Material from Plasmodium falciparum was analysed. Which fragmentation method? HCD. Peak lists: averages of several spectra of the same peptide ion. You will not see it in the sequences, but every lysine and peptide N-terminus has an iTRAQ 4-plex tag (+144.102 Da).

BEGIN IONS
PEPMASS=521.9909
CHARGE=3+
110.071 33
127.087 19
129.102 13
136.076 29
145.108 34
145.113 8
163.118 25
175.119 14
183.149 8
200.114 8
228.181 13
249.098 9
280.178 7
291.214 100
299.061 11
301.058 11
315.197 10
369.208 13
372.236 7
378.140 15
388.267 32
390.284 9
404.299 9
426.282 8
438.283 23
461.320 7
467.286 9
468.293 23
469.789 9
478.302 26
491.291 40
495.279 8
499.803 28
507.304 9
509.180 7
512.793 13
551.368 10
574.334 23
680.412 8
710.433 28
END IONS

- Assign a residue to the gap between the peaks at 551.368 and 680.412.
  The interval measures 129.044 and matches glutamate (E), residue mass 129.043.

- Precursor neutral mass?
  First m/z − 1.00728, then × 3: 1562.951 Da.

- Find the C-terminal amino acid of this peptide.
  Lysine, K.

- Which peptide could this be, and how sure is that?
  KPDRVEIFK
Match confidence: 0.99
Close rivals: n/a

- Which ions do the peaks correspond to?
  291.214 y1 | 145.108 whole tag | 468.293 y6^2+ | 438.283 y2 | 574.334 y8^2+ | 551.368 y3 | 315.197 b3^2+ | 507.304 b6^2+ | 680.412 y4

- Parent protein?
  Translationally-controlled tumor protein homolog (TCTP, Q8I3Z5), residues 106 to 114.

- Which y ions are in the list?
  y1, y2, y3, y4, y6 and y8.

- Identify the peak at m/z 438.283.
  The ion at m/z 438.283 is y2, corresponding to the last 2 residues (FK), charge 1+.